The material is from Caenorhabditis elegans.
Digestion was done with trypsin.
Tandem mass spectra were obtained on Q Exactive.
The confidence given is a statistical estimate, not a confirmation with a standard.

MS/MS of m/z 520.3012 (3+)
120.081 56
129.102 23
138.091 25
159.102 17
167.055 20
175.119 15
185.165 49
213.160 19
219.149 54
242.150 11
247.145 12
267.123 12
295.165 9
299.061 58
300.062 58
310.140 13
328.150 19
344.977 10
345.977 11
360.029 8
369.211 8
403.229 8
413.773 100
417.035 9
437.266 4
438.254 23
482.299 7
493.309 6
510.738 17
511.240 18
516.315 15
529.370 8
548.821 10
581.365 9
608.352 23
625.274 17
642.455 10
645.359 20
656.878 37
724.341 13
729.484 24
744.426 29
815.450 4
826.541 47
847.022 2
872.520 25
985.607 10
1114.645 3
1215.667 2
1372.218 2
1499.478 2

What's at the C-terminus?
Arginine (R)

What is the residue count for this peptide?
13 amino acid residues.

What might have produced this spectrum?
FVPTEIKVELIDR
P(correct): 0.99

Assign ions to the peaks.
immonium F 120.081, y1 175.119, a2 219.149, b2 247.145, internal PTE-H2O 310.140, internal PTE 328.150, y3 403.229, y11+++ 438.254, y8++ 493.309, y4 516.315, y9-H2O++ 548.821, y10++ 608.352, y5 645.359, y11++ 656.878, y6 744.426, y7 872.520, y8 985.607, y9 1114.645
Likely also present: VIPSIAIVVK (2+, m/z 519.85): b2 213.160, y5 529.370, b6 581.365, y6 642.455, y7 729.484, y8 826.541